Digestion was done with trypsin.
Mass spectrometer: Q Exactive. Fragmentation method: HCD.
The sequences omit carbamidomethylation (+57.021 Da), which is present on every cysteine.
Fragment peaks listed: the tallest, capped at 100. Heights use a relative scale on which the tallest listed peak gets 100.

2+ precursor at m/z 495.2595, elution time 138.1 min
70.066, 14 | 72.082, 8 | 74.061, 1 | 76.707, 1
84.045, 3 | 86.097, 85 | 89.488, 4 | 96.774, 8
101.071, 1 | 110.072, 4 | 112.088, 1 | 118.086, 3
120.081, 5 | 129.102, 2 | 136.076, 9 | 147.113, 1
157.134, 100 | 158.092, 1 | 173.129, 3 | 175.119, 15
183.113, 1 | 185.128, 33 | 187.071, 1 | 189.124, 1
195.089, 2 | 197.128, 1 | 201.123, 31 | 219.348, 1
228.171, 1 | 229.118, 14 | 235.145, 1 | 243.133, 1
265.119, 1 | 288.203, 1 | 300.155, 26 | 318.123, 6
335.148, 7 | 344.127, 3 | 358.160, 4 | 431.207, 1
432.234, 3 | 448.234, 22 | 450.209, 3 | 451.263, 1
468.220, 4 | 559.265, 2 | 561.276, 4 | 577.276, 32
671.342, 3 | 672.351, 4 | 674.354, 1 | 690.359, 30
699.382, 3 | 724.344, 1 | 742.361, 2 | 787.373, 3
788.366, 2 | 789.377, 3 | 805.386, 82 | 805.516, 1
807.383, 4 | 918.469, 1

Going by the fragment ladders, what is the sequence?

The neutral mass is 988.504 Da for the 2+ precursor at m/z 495.2595.

y series, read from the C-terminus, beginning at water plus a proton (19.018):
y1 175.119: +156.101 = R
y2 335.148: +160.029 = C(+57.02)
y3 448.234: +113.086 = L/I
y4 577.276: +129.042 = E
y5 690.359: +113.083 = L/I
y6 805.386: +115.027 = D
y7 918.469: +113.083 = L/I
From the last y ion up to MH+: 71.04 = A

b ions read from the N-terminal end; the starting point is a proton (1.007):
b2 185.128: +184.121 = tentatively A + L/I, order unknown
b3 300.155: +115.027 = D

Answer: the peptide is AIDLELCR, with calculated mass 988.501 Da. These steps cannot tell L from I.

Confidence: almost certain
Fragment annotation:
a2: 157.134
immonium L/I: 86.097
y6: 805.386
b2: 185.128
y4: 577.276
internal ID-CO: 201.123
y5: 690.359
b3: 300.155
y3: 448.234
y1: 175.119
internal ID: 229.118
y2: 335.148
y2-NH3: 318.123
y5-H2O: 672.351
internal DLE: 358.160
y6-H2O: 787.373
immonium E-H2O: 84.045
y6-NH3: 788.366
y4-H2O: 559.265
y1-NH3: 158.092
y3-NH3: 431.207
y7: 918.469
internal LE: 243.133
immonium R-NH3: 112.088